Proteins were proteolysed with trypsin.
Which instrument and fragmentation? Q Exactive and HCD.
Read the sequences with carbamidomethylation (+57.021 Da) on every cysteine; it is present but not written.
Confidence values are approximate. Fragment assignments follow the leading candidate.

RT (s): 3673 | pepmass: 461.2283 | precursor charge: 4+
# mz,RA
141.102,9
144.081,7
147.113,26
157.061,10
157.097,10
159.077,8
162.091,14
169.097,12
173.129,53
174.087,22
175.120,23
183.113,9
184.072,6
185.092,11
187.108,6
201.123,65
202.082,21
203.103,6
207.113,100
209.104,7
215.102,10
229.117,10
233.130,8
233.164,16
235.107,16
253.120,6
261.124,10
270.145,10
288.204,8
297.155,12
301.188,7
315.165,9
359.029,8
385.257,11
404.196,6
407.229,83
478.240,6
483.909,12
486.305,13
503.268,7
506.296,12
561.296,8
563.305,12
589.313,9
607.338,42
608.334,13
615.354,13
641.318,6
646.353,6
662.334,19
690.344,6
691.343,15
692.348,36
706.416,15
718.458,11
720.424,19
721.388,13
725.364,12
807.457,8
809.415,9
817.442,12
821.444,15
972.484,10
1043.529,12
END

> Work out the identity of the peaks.
175.12: y1 +R, 288.20: y2 +L, 385.26: y3 +P, 486.31: y4 +T, 615.35: y5 +E, 809.42: y7 +GH, 972.48: y8 +Y, 1043.53: y9 +A, 641.32: y11++ +TH, 725.36: y13++ +PA, 483.91: y13+++, 235.11: b2 +SF, 478.24: y8-NH3++, 207.11: a2, 270.15: int. PAT

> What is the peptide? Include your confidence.
* SFSAPATHAYGHETPLR 0.99

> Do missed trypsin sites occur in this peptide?
None were missed.

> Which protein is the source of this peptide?
Tensin 1 (Tns1, A0A8I6A656), residues 1227 to 1243 (not unique: other genes encoding it, 1).

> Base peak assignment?
Identity of m/z 207.113: a2 - the first 2 residues (SF), charge 1+, minus CO.